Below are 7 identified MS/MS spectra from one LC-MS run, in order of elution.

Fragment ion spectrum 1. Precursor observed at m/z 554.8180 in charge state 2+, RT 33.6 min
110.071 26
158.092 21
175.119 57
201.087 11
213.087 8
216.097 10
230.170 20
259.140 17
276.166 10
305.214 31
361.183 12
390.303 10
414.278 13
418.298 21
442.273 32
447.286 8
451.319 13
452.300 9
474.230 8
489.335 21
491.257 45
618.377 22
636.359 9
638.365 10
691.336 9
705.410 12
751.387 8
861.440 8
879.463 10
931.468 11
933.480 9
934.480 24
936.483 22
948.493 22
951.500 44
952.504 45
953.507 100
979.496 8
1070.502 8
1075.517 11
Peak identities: 158.092 is y1-NH3; 175.119 is y1; 259.140 is y2-NH3; 276.166 is y2; 305.214 is tag ion; 390.303 is a1; 418.298 is b1; 474.230 is y4-NH3; 489.335 is b2; 491.257 is y4; 618.377 is b3; 691.336 is y6; 705.410 is b4
Matches:
#1 (+304.21)-LAESQTR | high
Calculated monoisotopic mass: 1107.6209 Da; Mass error: +0.5 ppm; Bonds covered: 6 of 6; Precursor neutral mass: 1107.621 Da

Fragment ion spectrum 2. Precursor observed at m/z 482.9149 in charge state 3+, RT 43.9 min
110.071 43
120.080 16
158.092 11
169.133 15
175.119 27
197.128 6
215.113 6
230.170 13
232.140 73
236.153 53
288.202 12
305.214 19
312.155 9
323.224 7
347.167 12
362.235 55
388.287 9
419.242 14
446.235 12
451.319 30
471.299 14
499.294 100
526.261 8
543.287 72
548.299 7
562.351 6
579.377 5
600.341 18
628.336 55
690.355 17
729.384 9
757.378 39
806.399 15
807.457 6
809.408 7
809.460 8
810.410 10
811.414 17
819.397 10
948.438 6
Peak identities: 110.071 is imm. H; 120.080 is imm. F; 158.092 is y1-NH3; 169.133 is PV-CO internal; 175.119 is y1; 197.128 is PV internal; 215.113 is y2-NH3; 232.140 is y2; 305.214 is tag ion; 312.155 is PVD internal; 347.167 is y3; 362.235 is b1; 446.235 is y4; 471.299 is a2; 499.294 is b2; 526.261 is y5-NH3; 543.287 is y5; 600.341 is a3; 628.336 is b3; 690.355 is y6; 729.384 is a4; 757.378 is b4; 819.397 is y7; 948.438 is y8
Matches:
#1 (+304.21)-GHEEFPVDGR | high
Calculated monoisotopic mass: 1445.7224 Da; Mass error: +0.3 ppm; Bonds covered: 9 of 9; Precursor neutral mass: 1445.723 Da

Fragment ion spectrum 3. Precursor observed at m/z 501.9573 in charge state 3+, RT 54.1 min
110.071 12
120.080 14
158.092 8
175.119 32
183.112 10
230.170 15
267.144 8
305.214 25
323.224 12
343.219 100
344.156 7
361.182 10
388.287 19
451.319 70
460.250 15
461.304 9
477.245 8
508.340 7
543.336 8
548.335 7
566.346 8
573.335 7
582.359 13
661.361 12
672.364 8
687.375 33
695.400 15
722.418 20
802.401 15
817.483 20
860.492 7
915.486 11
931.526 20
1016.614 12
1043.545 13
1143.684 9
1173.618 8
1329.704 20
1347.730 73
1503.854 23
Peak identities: 158.092 is y1-NH3; 175.119 is y1; 305.214 is tag ion; 343.219 is b3-NH3++; 344.156 is y3-NH3; 361.182 is y3; 460.250 is y4; 573.335 is y5; 687.375 is y6; 802.401 is y7; 817.483 is b4; 915.486 is y8; 931.526 is b5; 1043.545 is y9; 1143.684 is b7; 1503.854 is parent
Matches:
#1 (+304.21)-RQLDNIVGER | high
Calculated monoisotopic mass: 1502.8490 Da; Mass error: +0.7 ppm; Bonds covered: 8 of 9; Precursor neutral mass: 1502.850 Da

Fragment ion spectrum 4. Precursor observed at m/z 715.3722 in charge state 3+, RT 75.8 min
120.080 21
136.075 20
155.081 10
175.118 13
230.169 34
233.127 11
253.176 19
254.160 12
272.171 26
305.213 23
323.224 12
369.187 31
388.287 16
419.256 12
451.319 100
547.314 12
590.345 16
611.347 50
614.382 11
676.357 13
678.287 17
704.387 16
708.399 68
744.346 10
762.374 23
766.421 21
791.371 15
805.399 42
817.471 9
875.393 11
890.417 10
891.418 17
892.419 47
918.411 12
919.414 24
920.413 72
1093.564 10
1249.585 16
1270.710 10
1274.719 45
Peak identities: 120.080 is imm. F; 305.213 is tag ion; 419.256 is b1; 451.319 is y1; 547.314 is b2; 676.357 is b3; 805.399 is b4; 1093.564 is y7
Matches:
#1 (+304.21)-NQEEFVPDSDDIK(+304.21) | high
Calculated monoisotopic mass: 2143.0930 Da; Mass error: +0.8 ppm; Bonds covered: 6 of 12; Precursor neutral mass: 2143.095 Da

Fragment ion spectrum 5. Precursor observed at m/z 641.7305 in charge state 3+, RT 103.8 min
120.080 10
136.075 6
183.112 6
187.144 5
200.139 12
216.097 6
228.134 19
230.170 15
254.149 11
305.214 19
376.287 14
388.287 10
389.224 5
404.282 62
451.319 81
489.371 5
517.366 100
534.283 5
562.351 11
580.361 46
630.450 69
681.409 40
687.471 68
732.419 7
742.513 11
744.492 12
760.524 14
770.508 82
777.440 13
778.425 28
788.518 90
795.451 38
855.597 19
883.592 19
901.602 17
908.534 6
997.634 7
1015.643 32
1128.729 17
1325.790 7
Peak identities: 200.139 is LN-CO internal; 216.097 is NT internal; 228.134 is LN internal; 305.214 is tag ion; 376.287 is a1; 389.224 is y4-H2O++; 404.282 is b1; 451.319 is y1; 489.371 is a2; 517.366 is b2; 562.351 is y2-H2O; 580.361 is y2; 630.450 is b3; 681.409 is y3; 687.471 is b4; 760.524 is a5; 770.508 is b5-H2O; 777.440 is y4-H2O; 778.425 is y4-NH3; 788.518 is b5; 795.451 is y4; 883.592 is b6-H2O; 901.602 is b6; 908.534 is y5; 997.634 is b7-H2O; 1015.643 is b7; 1128.729 is b8
Matches:
#1 (+304.21)-VILGTLNLNTEK(+304.21) | high
Calculated monoisotopic mass: 1922.1698 Da; Mass error: -0.0 ppm; Bonds covered: 11 of 11; Precursor neutral mass: 1922.170 Da

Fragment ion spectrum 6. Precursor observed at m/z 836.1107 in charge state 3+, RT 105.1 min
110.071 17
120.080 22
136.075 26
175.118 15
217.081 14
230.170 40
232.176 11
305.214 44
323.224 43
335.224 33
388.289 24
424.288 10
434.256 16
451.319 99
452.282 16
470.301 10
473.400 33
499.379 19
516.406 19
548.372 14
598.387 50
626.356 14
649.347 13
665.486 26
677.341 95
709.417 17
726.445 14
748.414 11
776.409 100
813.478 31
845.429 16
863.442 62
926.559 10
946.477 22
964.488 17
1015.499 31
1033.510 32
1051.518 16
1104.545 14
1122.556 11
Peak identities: 120.080 is imm. F; 217.081 is TD internal; 305.214 is tag ion; 434.256 is b1; 451.319 is y1; 598.387 is y2; 649.347 is a3; 677.341 is b3; 709.417 is y3-NH3; 726.445 is y3; 748.414 is a4; 776.409 is b4; 813.478 is y4; 845.429 is b5-H2O; 863.442 is b5; 926.559 is y5; 946.477 is b6-H2O; 964.488 is b6; 1033.510 is b7-H2O; 1051.518 is b7; 1104.545 is b8-H2O; 1122.556 is b8
Matches:
#1 (+304.21)-ENEVSTSATDELLSQFK(+304.21) | high
Calculated monoisotopic mass: 2505.3096 Da; Mass error: +0.3 ppm; Bonds covered: 12 of 16; Precursor neutral mass: 2505.310 Da

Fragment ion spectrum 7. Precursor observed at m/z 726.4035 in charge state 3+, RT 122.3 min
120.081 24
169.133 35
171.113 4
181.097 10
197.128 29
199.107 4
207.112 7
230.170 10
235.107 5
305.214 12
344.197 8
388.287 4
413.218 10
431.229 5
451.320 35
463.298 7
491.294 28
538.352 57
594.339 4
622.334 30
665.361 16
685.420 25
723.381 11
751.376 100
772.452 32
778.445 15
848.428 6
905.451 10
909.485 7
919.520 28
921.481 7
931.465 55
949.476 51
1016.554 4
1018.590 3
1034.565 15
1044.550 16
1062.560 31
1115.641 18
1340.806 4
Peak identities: 120.081 is imm. F; 169.133 is PV-CO internal; 171.113 is PT-CO internal; 181.097 is PT-H2O internal; 197.128 is PV internal; 199.107 is PT internal; 207.112 is FS-CO internal; 235.107 is FS internal; 305.214 is tag ion; 344.197 is PVF internal; 431.229 is PVFS internal; 451.320 is y1; 463.298 is a1; 491.294 is b1; 538.352 is y2; 594.339 is a2; 622.334 is b2; 685.420 is y3; 723.381 is a3; 751.376 is b3; 772.452 is y4; 848.428 is b4; 919.520 is y5; 921.481 is a5; 931.465 is b5-H2O; 949.476 is b5; 1018.590 is y6; 1034.565 is a6; 1044.550 is b6-H2O; 1062.560 is b6; 1115.641 is y7
Matches:
#1 (+304.21)-WMEPTIPVFSFSK(+304.21) | high
Calculated monoisotopic mass: 2176.1888 Da; Mass error: -0.0 ppm; Bonds covered: 12 of 12; Precursor neutral mass: 2176.189 Da

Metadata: The sample originates from Mus musculus. Experimental condition: material: chondrocytes; extract: total protein (unenriched); fraction: 10. Proteolysis was carried out with trypsin. Mass spectrometer used: Orbitrap Fusion Lumos.